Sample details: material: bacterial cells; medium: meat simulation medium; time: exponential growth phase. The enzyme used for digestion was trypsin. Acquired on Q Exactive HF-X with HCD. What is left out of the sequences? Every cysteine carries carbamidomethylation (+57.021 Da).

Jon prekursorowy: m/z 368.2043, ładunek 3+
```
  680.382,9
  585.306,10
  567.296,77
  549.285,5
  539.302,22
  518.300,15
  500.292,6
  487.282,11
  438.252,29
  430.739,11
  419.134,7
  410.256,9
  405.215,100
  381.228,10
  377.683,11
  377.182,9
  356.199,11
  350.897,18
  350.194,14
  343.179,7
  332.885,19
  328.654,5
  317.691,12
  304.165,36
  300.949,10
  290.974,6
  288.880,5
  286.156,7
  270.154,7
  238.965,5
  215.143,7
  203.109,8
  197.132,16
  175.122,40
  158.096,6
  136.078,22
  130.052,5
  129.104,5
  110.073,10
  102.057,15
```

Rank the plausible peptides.
EIRGELTER (very high, 99%)

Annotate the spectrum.
102.06: a1
158.10: y1-NH3
175.12: y1
203.11: y3++
215.14: a2
286.16: y2-H2O
304.17: y2
343.18: internal-RGE
381.23: b3-H2O
405.22: y3
430.74: y7++
438.25: b4-H2O
487.28: y8++
500.29: y4-H2O
518.30: y4
567.30: b5-H2O
585.31: b5
680.38: b6-H2O

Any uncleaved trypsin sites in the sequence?
The enzyme failed to cut after R3, giving a count of 1.

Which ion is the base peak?
The ion y3 accounts for m/z 405.215: the last 3 residues (TER), charge 1+.

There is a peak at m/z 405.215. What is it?
The peak at m/z 405.215 comes from y3, that is, the last 3 residues (TER), charge 1+.